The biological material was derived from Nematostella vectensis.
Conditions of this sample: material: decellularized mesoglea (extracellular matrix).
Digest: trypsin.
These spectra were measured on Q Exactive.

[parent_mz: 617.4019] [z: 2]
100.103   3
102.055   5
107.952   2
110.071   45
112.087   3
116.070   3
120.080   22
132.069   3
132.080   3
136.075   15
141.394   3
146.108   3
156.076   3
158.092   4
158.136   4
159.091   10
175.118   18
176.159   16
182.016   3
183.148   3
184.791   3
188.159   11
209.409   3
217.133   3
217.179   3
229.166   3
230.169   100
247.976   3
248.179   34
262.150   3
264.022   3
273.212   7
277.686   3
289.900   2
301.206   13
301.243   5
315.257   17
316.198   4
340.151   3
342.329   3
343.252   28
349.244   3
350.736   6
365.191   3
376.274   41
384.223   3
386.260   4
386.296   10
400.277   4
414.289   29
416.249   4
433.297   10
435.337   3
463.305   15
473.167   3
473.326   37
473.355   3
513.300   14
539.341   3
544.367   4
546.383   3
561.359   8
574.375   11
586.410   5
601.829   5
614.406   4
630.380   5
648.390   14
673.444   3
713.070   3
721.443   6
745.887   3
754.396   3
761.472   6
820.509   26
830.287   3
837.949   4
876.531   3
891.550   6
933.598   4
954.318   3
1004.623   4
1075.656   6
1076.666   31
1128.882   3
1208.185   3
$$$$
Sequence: (+229.16)-ALFSIPK(+229.16), probability 50% or (+229.16)-ALFSLPK(+229.16), probability 50%
Matched peaks (best match):
120.080 imm(F)
230.169 cleaved tag
273.212 a(1)
301.206 b(1)
376.274 y(1)
386.296 a(2)
414.289 b(2)
473.326 y(2)
561.359 b(3)
586.410 y(3)
630.380 b(4)-H2O
648.390 b(4)
673.444 y(4)
761.472 b(5)
820.509 y(5)
933.598 y(6)